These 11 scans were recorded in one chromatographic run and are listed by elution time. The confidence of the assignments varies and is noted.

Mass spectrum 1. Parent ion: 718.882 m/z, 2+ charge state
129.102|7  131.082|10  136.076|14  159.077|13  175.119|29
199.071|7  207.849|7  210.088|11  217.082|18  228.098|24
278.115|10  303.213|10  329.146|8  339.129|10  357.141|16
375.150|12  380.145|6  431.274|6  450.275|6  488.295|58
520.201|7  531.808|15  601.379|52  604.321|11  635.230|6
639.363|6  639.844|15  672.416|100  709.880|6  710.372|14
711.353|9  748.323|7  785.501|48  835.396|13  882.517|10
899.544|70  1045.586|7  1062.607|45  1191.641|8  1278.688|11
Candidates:
1. GTSEYNLALGQKR, very strong
Explained intensity: 89%
Backbone bonds with an ion: 11 of 12
Explained peaks: 131.082: a2; 136.076: immonium Y; 159.077: b2; 175.119: y1; 199.071: internal-SE-H2O; 217.082: internal-SE; 228.098: b3-H2O; 278.115: internal-YN; 303.213: y2; 357.141: b4-H2O; 375.150: b4; 380.145: internal-SEY; 431.274: y3; 450.275: y8++; 488.295: y4; 520.201: b5-H2O; 531.808: y9++; 601.379: y5; 635.230: b6-NH3; 639.844: y11++; 672.416: y6; 709.880: parent-H2O++; 710.372: parent-NH3++; 748.323: b7-NH3; 785.501: y7; 882.517: y8-NH3; 899.544: y8; 1045.586: y9-NH3; 1062.607: y9; 1191.641: y10; 1278.688: y11

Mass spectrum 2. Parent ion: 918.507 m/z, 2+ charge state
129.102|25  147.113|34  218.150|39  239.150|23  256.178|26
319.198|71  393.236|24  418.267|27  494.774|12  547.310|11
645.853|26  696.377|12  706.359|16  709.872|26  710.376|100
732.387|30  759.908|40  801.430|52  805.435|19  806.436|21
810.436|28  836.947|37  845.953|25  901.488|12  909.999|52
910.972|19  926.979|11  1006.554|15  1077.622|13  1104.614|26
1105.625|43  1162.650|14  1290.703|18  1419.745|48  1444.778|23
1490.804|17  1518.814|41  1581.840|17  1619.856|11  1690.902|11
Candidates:
1. VRHPSEVLSVGQEVTAK, very strong
Explained intensity: 49%
Backbone bonds with an ion: 10 of 16
Explained peaks: 129.102: y1-H2O; 147.113: y1; 218.150: y2; 239.150: b2-NH3; 256.178: b2; 319.198: y3; 393.236: b3; 418.267: y4; 547.310: y5; 706.359: b6; 709.872: b13++; 732.387: y7; 801.430: b15-NH3++; 805.435: b7; 836.947: b16-NH3++; 901.488: b8-NH3; 909.999: parent-NH3++; 1104.614: b10

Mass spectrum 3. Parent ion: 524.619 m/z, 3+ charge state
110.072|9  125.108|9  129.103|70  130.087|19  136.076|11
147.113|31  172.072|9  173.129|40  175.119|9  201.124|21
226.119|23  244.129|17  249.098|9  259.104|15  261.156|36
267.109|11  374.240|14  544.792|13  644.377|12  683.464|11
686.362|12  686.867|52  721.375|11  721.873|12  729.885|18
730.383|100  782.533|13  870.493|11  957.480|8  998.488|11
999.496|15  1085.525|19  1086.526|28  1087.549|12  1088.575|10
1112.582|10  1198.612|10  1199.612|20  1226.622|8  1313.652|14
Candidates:
1. LSGNLLDREAELNK, strong
Explained intensity: 42%
Backbone bonds with an ion: 5 of 13
Explained peaks: 129.103: y1-H2O; 130.087: y1-NH3; 147.113: y1; 173.129: a2; 201.124: b2; 244.129: y2-NH3; 259.104: internal-SGN; 261.156: y2; 374.240: y3; 686.362: y12++; 721.375: y13-NH3++; 721.873: y13-NH3++ iso1; 729.885: y13++; 1198.612: b11

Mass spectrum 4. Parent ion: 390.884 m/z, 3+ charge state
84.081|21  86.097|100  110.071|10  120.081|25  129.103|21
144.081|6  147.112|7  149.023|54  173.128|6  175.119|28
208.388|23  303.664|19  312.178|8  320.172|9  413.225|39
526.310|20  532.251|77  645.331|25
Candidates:
1. RYPDLLTHR, very strong
Explained intensity: 64%
Backbone bonds with an ion: 6 of 8
Explained peaks: 86.097: immonium L/I; 110.071: immonium H; 175.119: y1; 312.178: y2; 320.172: b2; 413.225: y3; 526.310: y4; 532.251: b4; 645.331: b5

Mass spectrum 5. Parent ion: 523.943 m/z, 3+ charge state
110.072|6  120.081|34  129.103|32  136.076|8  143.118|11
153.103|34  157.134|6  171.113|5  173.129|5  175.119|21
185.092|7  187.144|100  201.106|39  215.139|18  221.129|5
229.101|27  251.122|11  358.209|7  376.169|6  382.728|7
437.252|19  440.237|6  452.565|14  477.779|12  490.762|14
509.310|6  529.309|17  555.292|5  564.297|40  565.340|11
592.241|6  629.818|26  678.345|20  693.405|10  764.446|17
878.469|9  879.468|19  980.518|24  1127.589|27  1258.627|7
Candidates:
1. TLPMFTDAQKYVR, very strong
Explained intensity: 73%
Backbone bonds with an ion: 9 of 12
Explained peaks: 120.081: immonium F; 136.076: immonium Y; 175.119: y1; 187.144: a2; 201.106: internal-PM-CO; 215.139: b2; 229.101: internal-PM; 376.169: internal-PMF; 382.728: y6++; 437.252: y3; 440.237: y7++; 452.565: y11+++; 490.762: y8++; 555.292: y9-H2O++; 564.297: y9++; 592.241: internal-PMFTD; 629.818: y10++; 678.345: y11++; 693.405: y5; 764.446: y6; 879.468: y7; 980.518: y8; 1127.589: y9; 1258.627: y10

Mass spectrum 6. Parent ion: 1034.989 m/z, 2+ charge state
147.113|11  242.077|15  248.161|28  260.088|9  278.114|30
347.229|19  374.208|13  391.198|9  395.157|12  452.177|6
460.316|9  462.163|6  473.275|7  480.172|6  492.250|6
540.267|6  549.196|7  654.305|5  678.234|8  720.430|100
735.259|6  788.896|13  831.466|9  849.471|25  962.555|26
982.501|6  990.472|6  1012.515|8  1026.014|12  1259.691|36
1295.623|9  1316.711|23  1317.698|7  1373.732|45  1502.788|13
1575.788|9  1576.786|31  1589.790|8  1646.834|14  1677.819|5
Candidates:
1. DSGYGSEGGPEALEPYLVTK, very strong
Explained intensity: 77%
Backbone bonds with an ion: 14 of 19
Explained peaks: 147.113: y1; 242.077: b3-H2O; 248.161: y2; 260.088: b3; 278.114: internal-GYG; 347.229: y3; 374.208: internal-PYL; 452.177: a5; 460.316: y4; 462.163: b5-H2O; 473.275: internal-PYLV; 480.172: b5; 540.267: internal-PEALE; 549.196: b6-H2O; 678.234: b7-H2O; 720.430: y6; 735.259: b8-H2O; 831.466: y7-H2O; 849.471: y7; 962.555: y8; 1259.691: y11; 1316.711: y12; 1373.732: y13; 1502.788: y14; 1646.834: y16

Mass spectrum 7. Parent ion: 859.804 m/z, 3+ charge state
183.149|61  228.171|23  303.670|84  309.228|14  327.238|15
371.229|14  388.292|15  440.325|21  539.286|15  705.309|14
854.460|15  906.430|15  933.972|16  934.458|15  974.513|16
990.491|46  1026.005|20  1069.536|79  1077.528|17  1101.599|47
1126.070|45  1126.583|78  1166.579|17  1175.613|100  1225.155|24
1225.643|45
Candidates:
1. KVVLSAIANAEHNEGADIDELKIK, strong
Explained intensity: 55%
Backbone bonds with an ion: 9 of 23
Explained peaks: 228.171: b2; 309.228: b3-H2O; 327.238: b3; 371.229: internal-ELK; 388.292: y3; 440.325: b4; 933.972: y17++; 990.491: y18++; 1026.005: y19++; 1069.536: y20++; 1101.599: y10; 1126.070: y21++; 1175.613: y22++; 1225.155: y23++

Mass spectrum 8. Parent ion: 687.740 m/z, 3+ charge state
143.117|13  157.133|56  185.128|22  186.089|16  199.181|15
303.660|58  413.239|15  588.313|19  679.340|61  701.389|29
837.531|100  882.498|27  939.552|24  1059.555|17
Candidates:
1. ALLDIEDNKIVPIIRNPK, weak
Explained peaks: 157.133: a2; 185.128: b2; 413.239: b4; 837.531: y7; 882.498: y15++

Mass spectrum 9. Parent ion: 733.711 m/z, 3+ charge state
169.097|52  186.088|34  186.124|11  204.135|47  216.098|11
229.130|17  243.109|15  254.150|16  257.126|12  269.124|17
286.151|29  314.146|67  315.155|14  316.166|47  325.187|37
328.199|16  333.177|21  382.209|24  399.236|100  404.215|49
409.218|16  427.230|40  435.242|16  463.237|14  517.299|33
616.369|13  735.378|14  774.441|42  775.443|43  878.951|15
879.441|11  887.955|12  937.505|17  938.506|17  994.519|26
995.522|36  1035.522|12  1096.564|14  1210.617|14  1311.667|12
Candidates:
1. AGGAGIPAFFTNTGYGTVIAEGK, very strong
Explained intensity: 67%
Backbone bonds with an ion: 12 of 22
Explained peaks: 186.088: b3; 186.124: y2-H2O; 204.135: y2; 229.130: a4; 243.109: internal-GGAG; 257.126: b4; 286.151: a5; 314.146: b5; 316.166: internal-PAF; 333.177: y3; 399.236: a6; 404.215: y4; 409.218: b6-H2O; 427.230: b6; 463.237: internal-PAFF; 517.299: y5; 616.369: y6; 774.441: y8; 775.443: y8 iso1; 937.505: y9; 938.506: y9 iso1; 994.519: y10

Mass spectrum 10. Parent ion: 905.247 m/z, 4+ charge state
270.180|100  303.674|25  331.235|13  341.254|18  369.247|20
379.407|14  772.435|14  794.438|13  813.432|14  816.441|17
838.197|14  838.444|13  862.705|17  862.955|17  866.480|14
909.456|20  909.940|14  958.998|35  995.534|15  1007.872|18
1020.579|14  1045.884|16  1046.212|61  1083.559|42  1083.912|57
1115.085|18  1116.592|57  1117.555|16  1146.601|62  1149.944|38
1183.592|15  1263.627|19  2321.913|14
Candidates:
1. AVVVLDAQDKVIHAQLVGEIKDEPNYDAALAALK via the M+1 peak, moderate
2. AVVVLDAQDKVIHAELVGEIKDEPNYDAALAALK, very weak
Another sequence also explains some of the peaks.
Explained peaks (best match): 270.180: b3; 331.235: y3; 341.254: a4; 369.247: b4; 794.438: b15++; 816.441: y15++; 909.456: y17++; 958.998: y18++; 1045.884: y29+++; 1046.212: y29+++ iso1; 1083.559: y30+++; 1115.085: y21++; 1116.592: y31+++; 1146.601: y11; 1183.592: y22++

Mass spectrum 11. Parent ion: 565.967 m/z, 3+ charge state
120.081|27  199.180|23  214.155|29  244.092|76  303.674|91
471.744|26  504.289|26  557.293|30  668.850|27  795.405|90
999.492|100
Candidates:
1. GDAVQLIGFGSFGSGKR, strong
Explained intensity: 68%
Backbone bonds with an ion: 5 of 16
Explained peaks: 120.081: immonium F; 244.092: b3; 471.744: y9++; 504.289: y5; 668.850: y13-NH3++; 795.405: y8; 999.492: y10

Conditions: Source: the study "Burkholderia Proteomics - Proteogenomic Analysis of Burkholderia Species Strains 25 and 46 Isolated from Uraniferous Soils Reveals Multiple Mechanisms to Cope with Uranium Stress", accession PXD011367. The sample is from Burkholderia sp. H5.7(2011). Cell pellets lysed in SDS buffer with freeze-thaw and bead beating; SDS-PAGE lanes cut into four sections, in-gel trypsin digestion; nanoLC C18 60 min gradient, Q Exactive HF data-dependent MS/MS; three technical replicates. The sample: strain: SRS-46; genome: SAMN08567954; material: cells; treatment: untreated (no uranium); dose: 0 µM uranium; time: 1 day; medium: 4 M medium with 0.04% yeast extract. Proteins were digested with trypsin.